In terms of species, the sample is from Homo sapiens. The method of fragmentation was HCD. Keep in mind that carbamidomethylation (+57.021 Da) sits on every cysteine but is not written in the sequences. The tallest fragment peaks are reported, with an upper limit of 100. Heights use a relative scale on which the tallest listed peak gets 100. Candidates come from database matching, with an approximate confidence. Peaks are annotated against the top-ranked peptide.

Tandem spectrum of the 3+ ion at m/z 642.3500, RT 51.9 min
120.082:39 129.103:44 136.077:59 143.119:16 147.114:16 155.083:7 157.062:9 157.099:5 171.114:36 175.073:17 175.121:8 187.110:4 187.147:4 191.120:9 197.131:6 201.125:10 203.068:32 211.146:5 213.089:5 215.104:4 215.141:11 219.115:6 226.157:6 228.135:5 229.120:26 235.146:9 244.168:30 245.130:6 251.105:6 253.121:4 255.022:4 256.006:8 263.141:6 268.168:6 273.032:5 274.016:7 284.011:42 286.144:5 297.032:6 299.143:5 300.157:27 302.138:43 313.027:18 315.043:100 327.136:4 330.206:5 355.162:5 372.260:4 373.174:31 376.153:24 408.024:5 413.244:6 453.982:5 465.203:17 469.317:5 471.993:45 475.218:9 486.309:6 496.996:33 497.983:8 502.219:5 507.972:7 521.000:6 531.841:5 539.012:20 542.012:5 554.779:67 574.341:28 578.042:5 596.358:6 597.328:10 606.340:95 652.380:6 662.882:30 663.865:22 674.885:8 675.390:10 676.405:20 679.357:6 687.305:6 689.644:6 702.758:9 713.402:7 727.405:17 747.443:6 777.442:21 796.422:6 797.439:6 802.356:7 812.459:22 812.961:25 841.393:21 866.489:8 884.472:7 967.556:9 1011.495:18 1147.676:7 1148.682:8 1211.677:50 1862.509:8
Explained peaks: y1 +K = 147.114, y2 +P = 244.168, y3 +K = 372.260, y4 +P = 469.317, y7 +LM(ox)H = 866.489, y8 +T = 967.556, y10 +PF = 1211.677, y10²⁺ = 606.340, y11²⁺ +L = 662.882, y12²⁺ +E = 727.405, y14²⁺ +AV = 812.459, b2 +SD = 203.068, b3 +V = 302.138, b4 +A = 373.174, y1-H2O = 129.103, y2-H2O = 226.157, y10-CH4SO = 1147.676, y10-CH4SO²⁺ = 574.341, y10-H2O²⁺ = 597.328, b4-H2O = 355.162, a2 = 175.073, int DVA = 286.144, int AVE = 300.157, int AVEL = 413.244, imm. F = 120.082, y14²⁺ M+1 = 812.961, y10-CH4SO M+1 = 1148.682
Assignment: SDVAVELPFTLM(ox)HPKPK
Est. probability: 0.99
Mods: oxidation on M12; Formula: C88H141N21O25S; Intensity explained: 39%; Cleavages seen: 12 of 16; Organism: Homo sapiens; Observed mass: 1924.028 Da; Order not shown by the fragments: S1-D2, P8-F9, L11-H13